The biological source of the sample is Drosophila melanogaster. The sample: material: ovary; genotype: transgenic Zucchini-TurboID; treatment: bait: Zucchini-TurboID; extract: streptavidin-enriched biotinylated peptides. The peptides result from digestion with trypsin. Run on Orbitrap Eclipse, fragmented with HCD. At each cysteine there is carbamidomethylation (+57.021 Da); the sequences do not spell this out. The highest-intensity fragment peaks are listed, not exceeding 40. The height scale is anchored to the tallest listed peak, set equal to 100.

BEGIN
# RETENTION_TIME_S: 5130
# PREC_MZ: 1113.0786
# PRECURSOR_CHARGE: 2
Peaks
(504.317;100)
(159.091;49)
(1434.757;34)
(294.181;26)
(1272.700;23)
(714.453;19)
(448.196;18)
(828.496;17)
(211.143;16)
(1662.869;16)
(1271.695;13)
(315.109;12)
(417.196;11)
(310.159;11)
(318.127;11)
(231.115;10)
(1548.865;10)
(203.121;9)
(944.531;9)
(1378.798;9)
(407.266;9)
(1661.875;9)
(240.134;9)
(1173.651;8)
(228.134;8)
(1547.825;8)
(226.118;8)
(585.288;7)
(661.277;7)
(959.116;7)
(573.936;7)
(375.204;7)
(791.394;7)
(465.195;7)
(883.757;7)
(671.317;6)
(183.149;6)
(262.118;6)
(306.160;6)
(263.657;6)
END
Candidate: VMWFNIYTNIDNPIPLFK
Estimated confidence: 99%
Modifications: none; Molecular formula: C108H157N23O26S; Theoretical neutral mass: 2224.1391 Da; Cleavages seen: 11 of 17; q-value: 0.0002; Measured neutral mass: 2224.143 Da; Order not fixed by the main ion series: V1-M2, T8-D11, P13-I14, F17-K18
Ion assignments: Imm-W at 159.091, PI-CO internal at 183.149, a2 at 203.121, PI internal at 211.143, NI internal at 228.134, b2 at 231.115, FN internal at 262.118, y2 at 294.181, MW internal at 318.127, FNI internal at 375.204, y3 at 407.266, b3 at 417.196, WFN internal at 448.196, MWF internal at 465.195, y4 at 504.317, b5-NH3 at 661.277, y6 at 714.453, b6 at 791.394, y7 at 828.496, y11 at 1271.695, y12 at 1434.757, y13 at 1547.825, y14 at 1661.875, y14 isotope at 1662.869